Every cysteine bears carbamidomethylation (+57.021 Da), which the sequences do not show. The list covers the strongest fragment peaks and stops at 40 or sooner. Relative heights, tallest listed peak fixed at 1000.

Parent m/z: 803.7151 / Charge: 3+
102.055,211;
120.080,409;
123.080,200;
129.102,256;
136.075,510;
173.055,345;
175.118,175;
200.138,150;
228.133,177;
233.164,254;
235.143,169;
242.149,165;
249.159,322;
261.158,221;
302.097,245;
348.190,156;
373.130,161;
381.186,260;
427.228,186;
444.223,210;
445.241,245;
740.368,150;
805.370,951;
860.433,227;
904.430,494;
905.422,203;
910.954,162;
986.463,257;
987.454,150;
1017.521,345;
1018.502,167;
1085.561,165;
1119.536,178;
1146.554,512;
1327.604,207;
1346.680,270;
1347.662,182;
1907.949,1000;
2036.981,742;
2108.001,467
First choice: [Carbamyl]-EEAESTLQSFRQDVDNASLAR
Reliability: toss-up, 40%
Not ruled out: something else, toss-up, 60%
Precursor neutral mass: 2408.123 Da
Annotation:
mz,ion
102.055,E immonium
120.080,F immonium
173.055,b1
175.118,y1
302.097,b2
373.130,b3
860.433,y15^2+
910.954,y16^2+
1907.949,y17
2036.981,y18
2108.001,y19

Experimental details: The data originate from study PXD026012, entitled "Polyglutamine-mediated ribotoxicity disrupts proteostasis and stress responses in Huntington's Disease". The study covers Homo sapiens and Mus musculus. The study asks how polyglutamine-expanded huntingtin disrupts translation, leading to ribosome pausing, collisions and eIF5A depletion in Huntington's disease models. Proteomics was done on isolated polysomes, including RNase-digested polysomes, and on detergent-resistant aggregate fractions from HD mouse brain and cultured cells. The digestion used trypsin. Fragments with a clear isotope pattern were recalculated as singly charged ions.